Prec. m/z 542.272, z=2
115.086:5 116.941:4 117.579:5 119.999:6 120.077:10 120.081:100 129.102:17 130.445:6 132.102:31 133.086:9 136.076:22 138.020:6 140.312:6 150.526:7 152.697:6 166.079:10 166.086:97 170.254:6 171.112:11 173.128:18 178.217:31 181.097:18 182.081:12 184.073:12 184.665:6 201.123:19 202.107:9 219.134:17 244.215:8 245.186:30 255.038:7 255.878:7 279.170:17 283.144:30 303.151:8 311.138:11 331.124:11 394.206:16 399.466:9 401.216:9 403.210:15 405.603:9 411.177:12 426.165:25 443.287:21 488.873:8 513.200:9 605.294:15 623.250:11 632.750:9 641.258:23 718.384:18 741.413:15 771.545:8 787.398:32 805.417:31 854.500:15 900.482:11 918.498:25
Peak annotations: 132.10 -> y1 +I, 245.19 -> y2 +L, 443.29 -> y4 +PT, 311.14 -> b2 +FY, 426.17 -> b3 +D, 513.20 -> b4 +S, 641.26 -> b5 +Q, 623.25 -> b5-H2O, 283.14 -> a2, 331.12 -> int(DSQ), 120.08 -> imm(F), 136.08 -> imm(Y)
Proposed peptide: FYDSQPTLI
Reliability: 99%
Formula: C51H74N10O16 | Calculated mass: 1082.5284 Da | Intensity explained: 33% | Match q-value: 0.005 | Protein's organism: Homo sapiens | Measured neutral mass: 1082.529 Da | Residues whose order the peaks leave open: F1-Y2, P6-T7

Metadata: Taxon: Homo sapiens. The sample: extract: HLA-I bound peptides (immunoprecipitation). Prep note: protease digestion skipped. Mass spectrometer Orbitrap Fusion Lumos, fragmentation HCD.